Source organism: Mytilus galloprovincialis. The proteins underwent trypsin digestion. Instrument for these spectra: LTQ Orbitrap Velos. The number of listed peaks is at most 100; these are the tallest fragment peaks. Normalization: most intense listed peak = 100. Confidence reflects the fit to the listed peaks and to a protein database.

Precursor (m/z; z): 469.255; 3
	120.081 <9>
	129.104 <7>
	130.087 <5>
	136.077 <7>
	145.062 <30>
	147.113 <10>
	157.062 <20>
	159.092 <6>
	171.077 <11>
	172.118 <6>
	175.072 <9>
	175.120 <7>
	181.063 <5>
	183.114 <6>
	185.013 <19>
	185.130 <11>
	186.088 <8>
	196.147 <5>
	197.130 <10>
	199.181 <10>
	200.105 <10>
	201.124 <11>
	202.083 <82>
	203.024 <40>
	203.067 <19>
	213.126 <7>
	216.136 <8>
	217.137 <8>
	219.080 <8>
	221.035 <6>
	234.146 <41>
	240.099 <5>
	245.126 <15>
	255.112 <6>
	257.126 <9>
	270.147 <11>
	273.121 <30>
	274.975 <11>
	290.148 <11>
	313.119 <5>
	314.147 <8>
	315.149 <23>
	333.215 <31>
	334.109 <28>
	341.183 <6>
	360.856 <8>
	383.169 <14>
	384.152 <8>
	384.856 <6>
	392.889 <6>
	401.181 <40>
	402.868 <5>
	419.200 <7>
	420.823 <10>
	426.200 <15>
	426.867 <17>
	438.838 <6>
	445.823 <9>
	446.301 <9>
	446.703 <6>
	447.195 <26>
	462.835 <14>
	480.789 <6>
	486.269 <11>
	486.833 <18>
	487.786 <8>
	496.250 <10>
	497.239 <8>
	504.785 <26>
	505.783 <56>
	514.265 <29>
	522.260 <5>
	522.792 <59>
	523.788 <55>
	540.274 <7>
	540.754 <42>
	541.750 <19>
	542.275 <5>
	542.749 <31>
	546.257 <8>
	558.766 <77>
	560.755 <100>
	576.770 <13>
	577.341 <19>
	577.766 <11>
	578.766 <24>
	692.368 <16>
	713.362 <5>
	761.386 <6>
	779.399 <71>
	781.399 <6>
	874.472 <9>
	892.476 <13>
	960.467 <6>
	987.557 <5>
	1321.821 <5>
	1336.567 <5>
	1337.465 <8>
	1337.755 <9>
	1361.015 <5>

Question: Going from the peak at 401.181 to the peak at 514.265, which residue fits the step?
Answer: The peaks are 113.084 apart, matching leucine or isoleucine (L/I) with residue mass 113.084.

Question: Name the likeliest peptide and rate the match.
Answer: SGGAQLLSDMIVSK
P(correct): 0.99
Other contenders: none in contention

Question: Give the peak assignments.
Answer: {"b3": 202.083, "y7": 779.399, "y2": 234.146, "b5": 401.181, "y3": 333.215, "b2": 145.062, "b4": 273.121, "b6": 514.265, "int. SDM": 334.109, "int. LSDM": 447.195, "y5": 577.341, "y6": 692.368, "a4": 245.126, "b5-H2O": 383.169, "a6": 486.269, "y1": 147.113, "b6-H2O": 496.250, "y4": 446.301, "y8-H2O": 874.472, "int. GAQ": 257.126, "int. GGA": 186.088, "int. GGAQ": 314.147, "b6-NH3": 497.239, "y2-H2O": 216.136, "b5-NH3": 384.152, "y1-H2O": 129.104, "b4-H2O": 255.112, "y7-H2O": 761.386, "y1-NH3": 130.087, "y9-H2O": 987.557}